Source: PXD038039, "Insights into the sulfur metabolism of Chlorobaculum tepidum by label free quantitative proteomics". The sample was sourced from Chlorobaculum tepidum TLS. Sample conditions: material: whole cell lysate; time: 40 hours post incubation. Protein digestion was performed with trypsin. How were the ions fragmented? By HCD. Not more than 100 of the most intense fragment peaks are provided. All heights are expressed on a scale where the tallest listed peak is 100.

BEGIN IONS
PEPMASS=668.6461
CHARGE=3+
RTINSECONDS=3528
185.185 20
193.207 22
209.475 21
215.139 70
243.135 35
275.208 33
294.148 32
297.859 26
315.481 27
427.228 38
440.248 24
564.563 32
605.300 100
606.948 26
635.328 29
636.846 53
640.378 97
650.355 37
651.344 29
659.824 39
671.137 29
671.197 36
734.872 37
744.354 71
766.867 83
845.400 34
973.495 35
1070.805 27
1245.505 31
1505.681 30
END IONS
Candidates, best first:
#1 IENDPSM[Oxidation]LDKTPGNAEEK - 0.90
PTMs: oxidation on M7; Formula: C82H134N22O34S; Mass error: +0.6 ppm; Share of listed intensity explained: 30%; Backbone bonds with an ion: 5 of 17; Protein: Adenosylhomocysteinase (ahcY, Q8KEG8); Protein's organism: Chlorobaculum tepidum; Measured neutral mass: 2002.916 Da
Labelled peaks: 744.354 (y7) | 845.400 (y8) | 973.495 (y9) | 766.867 (y14^2+) | 243.135 (b2) | 734.872 (y14-CH4SO^2+) | 215.139 (a2)